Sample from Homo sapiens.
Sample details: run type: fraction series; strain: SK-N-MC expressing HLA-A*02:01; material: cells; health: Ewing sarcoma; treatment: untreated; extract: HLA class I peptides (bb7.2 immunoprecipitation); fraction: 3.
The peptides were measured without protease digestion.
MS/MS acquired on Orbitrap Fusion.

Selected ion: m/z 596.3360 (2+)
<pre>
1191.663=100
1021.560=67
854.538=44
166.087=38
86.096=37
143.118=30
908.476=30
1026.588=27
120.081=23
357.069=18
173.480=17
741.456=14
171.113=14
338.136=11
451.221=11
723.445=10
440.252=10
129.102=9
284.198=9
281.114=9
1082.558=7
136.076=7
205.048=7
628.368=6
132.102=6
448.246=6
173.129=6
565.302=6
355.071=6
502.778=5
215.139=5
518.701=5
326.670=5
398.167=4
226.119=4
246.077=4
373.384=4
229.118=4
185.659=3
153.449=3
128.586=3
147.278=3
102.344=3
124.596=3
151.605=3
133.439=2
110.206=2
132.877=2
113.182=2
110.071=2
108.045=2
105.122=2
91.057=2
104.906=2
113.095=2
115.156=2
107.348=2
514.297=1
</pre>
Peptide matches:
1. GIIDKTIIGDF [0.99]
Modifications: none; Chemical formula: C55H90N12O17; Bonds covered: 7 of 10; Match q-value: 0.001; Protein match: Synapse-associated protein 1 (SYAP1, Q96A49); Location: 94-104; Protein's organism: Homo sapiens; Measured neutral mass: 1190.657 Da; Residues the ladder does not order: G1-I2, D4-T6
Ion assignments:
* 1191.66 = precursor
* 1021.56 = y9
* 854.54 = b8
* 166.09 = y1
* 86.10 = L/I immonium
* 143.12 = a2
* 908.48 = y8
* 1026.59 = b10
* 120.08 = F immonium
* 741.46 = b7
* 171.11 = b2
* 338.14 = y3
* 451.22 = y4
* 723.45 = b7-H2O
* 284.20 = b3
* 281.11 = y2
* 628.37 = b6
* 215.14 = TI internal
* 229.12 = ID internal